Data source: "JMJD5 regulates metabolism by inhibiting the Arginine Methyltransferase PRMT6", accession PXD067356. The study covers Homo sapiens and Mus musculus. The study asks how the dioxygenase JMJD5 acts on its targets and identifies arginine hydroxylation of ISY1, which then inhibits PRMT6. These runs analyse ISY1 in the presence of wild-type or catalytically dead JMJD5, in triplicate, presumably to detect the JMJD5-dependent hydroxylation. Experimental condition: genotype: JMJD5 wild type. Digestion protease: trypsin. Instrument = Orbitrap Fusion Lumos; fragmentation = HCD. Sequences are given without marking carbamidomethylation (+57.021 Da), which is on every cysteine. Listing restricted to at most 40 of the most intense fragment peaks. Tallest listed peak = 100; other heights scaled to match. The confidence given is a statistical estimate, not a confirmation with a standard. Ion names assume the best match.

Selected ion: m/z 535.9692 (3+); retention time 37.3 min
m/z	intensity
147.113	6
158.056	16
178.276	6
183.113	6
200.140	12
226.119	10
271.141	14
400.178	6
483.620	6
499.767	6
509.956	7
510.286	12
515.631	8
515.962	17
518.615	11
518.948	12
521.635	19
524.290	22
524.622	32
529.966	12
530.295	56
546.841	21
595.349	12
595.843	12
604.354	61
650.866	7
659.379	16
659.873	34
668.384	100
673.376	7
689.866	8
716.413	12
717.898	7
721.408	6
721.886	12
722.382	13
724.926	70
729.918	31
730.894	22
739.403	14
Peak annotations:
147.113 y1+
158.056 b1+
271.141 b2+
483.620 y12+++
529.966 prec-H2O+++
530.295 prec-NH3+++
546.841 y9++
595.349 y10-H2O++
595.843 b10-H2O++
604.354 y10++
659.379 y11-H2O++
659.873 y11-NH3++
668.384 y11++
716.413 y12-NH3++
721.886 b12-NH3++
722.382 b12-NH3++ M+1
724.926 y12++
Possible identities:
1) [+43.0058]-NLQDLVRGIRNHK [40%]
Measured neutral mass: 1604.886 Da